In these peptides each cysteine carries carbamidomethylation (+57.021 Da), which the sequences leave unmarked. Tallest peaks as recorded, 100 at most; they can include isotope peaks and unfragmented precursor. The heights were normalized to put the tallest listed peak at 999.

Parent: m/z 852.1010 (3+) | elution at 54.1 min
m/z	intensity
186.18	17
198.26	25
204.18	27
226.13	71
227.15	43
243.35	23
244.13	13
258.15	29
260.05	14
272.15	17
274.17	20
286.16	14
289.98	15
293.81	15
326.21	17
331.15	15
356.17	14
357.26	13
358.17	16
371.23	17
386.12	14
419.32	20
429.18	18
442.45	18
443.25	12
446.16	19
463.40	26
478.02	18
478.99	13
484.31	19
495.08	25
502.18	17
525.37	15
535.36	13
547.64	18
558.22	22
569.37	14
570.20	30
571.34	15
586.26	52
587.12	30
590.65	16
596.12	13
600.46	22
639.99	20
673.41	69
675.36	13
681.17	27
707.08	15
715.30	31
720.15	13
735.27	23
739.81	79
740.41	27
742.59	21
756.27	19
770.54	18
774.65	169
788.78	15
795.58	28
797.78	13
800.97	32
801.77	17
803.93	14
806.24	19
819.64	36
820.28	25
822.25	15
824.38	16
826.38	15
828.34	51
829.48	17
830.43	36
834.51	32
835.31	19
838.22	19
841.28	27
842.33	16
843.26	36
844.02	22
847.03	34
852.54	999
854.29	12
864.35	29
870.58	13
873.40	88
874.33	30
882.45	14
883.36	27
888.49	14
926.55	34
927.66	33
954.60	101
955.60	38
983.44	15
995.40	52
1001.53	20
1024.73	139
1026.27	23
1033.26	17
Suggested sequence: LSRPGMALGAPEVCNQVTSPQSVR 99%
Modifications: only the fixed ones
Matched intensity: 22%
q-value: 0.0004
Source protein: R3H domain-containing protein 2 (R3hdm2, Q80TM6)
Location: 405-428
Order not fixed by the main ion series: L1-L8, P11-N15, P20-S22, V23-R24
What each peak is: 274.17 (y2), 442.45 (b9(2+)), 478.02 (b10(2+)), 586.26 (y5), 673.41 (y6), 774.65 (y7), 800.97 (y14(2+)), 826.38 (b8), 873.40 (y8), 874.33 (y8 13C), 954.60 (b10), 955.60 (b10 13C), 1001.53 (y9), 1024.73 (b20-H2O(2+))

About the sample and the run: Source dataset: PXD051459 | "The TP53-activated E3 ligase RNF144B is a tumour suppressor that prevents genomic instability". The sample originates from Mus musculus. The study asks which proteins the TP53 target E3 ubiquitin ligase RNF144B controls during suppression of transformation. Oncogene-expressing (E1A and HRas G12V) mouse embryonic fibroblasts carrying a control shRNA against Renilla luciferase or an shRNA against Rnf144b were compared by label-free steady-state proteomics in three biological replicates each. Digest: trypsin. Instrument: Orbitrap Eclipse, HCD. Fragment tolerance: 0.5 m/z.